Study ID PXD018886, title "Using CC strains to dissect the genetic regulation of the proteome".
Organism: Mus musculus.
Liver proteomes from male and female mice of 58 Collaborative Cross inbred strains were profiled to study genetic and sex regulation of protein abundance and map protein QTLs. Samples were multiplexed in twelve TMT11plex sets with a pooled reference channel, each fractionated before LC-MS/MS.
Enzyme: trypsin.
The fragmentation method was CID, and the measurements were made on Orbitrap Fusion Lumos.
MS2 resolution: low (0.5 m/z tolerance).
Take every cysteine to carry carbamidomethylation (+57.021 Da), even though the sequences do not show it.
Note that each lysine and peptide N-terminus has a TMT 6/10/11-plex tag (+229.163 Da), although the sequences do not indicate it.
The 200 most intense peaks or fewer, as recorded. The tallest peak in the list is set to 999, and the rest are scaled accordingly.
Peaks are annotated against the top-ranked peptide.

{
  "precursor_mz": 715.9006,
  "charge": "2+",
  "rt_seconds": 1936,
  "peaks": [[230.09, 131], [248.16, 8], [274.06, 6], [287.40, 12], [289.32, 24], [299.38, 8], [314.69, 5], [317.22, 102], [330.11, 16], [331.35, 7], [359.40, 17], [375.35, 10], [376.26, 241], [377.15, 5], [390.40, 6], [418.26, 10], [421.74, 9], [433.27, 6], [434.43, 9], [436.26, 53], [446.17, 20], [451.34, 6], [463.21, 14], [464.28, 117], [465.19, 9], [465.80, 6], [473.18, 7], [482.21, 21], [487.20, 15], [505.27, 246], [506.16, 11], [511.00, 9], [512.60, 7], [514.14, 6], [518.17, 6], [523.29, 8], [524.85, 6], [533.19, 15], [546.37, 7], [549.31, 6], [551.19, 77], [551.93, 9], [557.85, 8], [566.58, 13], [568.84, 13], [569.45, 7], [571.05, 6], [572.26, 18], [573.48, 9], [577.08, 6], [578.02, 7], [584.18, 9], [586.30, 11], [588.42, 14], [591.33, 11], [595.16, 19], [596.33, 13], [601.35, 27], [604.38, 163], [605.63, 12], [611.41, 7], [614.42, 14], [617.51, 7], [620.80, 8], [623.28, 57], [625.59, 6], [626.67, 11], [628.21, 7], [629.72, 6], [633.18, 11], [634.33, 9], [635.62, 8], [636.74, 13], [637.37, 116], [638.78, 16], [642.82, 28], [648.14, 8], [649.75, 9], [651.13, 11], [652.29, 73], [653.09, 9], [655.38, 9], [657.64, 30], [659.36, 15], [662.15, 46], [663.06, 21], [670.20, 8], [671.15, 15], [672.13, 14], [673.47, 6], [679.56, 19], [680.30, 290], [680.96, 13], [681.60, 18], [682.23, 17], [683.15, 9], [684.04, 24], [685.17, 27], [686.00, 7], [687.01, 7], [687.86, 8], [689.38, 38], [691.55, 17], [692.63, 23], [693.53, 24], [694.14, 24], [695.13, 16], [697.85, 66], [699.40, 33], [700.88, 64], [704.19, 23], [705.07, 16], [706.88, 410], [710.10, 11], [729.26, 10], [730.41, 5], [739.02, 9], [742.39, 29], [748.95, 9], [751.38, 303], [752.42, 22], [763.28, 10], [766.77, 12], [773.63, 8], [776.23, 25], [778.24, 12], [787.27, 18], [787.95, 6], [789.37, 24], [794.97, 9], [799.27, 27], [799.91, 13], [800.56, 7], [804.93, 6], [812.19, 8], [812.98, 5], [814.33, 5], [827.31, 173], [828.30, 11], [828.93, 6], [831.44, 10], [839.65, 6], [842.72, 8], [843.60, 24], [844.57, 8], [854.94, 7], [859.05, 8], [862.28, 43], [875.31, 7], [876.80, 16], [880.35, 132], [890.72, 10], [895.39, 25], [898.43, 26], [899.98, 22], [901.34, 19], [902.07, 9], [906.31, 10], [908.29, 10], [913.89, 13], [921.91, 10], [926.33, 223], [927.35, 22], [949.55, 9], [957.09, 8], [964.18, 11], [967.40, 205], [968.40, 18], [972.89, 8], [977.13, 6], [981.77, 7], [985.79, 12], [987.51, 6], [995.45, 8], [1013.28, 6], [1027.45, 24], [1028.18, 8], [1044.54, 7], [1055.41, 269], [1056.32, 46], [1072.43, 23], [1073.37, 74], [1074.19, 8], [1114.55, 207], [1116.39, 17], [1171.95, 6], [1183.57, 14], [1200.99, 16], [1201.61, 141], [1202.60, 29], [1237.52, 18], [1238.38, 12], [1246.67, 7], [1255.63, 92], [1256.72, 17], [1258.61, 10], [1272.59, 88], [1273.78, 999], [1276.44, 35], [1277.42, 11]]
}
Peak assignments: 376.26: y1; 505.27: y2; 604.38: y3; 751.38: y4; 880.35: y5; 967.40: y6; 1114.55: y7; 317.22: b1; 464.28: b2; 551.19: b3; 680.30: b4; 827.31: b5; 926.33: b6; 1055.41: b7; 862.28: y5-H2O; 662.15: b4-H2O; 289.32: a1; 436.26: a2; 652.29: a4; 898.43: a6; 1027.45: a7; 706.88: precursor-H2O++; 377.15: y1 isotope; 465.19: b2 isotope; 506.16: y2 isotope; 663.06: b4-H2O isotope; 752.42: y4 isotope; 828.30: b5 isotope; 927.35: b6 isotope; 968.40: y6 isotope; 1056.32: b7 isotope
Best candidate: SFSEFVEK - very strong, 99%
Theoretical neutral mass: 1429.7859 Da
Bonds covered: 7 of 7
Taxon: Mus musculus
Observed mass: 1429.787 Da